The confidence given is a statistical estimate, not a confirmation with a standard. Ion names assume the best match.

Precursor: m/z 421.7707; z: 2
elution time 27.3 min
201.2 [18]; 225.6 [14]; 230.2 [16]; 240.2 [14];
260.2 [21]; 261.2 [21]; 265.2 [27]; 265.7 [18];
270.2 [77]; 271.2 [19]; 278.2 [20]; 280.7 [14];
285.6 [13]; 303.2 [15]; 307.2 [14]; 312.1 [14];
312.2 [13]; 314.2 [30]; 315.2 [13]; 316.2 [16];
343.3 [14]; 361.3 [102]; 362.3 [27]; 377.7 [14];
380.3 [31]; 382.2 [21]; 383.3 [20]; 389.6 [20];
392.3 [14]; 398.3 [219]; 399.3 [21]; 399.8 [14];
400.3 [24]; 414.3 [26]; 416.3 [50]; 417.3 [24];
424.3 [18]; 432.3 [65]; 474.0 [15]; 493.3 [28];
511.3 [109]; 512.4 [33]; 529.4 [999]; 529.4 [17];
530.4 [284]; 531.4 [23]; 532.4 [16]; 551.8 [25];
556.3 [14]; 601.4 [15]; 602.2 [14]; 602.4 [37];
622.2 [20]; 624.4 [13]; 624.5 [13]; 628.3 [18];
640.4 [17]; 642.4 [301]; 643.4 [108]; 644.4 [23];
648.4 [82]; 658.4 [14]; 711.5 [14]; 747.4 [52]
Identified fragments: y2 +KL at 260.2 | y3 +T at 361.3 | y4 +A at 432.3 | y5 +P at 529.4 | y5++ at 265.2 | y6 +L at 642.4 | b3 +SLL at 314.2 | y4-H2O at 414.3 | y5-H2O at 511.3 | y3 13C at 362.3 | y6 13C at 643.4
Proposed peptides:
  SLLPATKL (very high)
Molecular formula: C39H71N9O11
Calculated monoisotopic mass: 841.5273 Da
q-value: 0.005
Protein: Acetyl-CoA acetyltransferase, mitochondrial (ACAT1, P24752)
Protein positions: 60-67
Species: Homo sapiens
Observed mass: 841.527 Da

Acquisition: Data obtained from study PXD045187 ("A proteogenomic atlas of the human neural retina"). In terms of species, the sample is from Homo sapiens. The proteins were cleaved with chymotrypsin. The data come from timsTOF Pro 2. The fragment scans are low resolution (about ±0.5 m/z).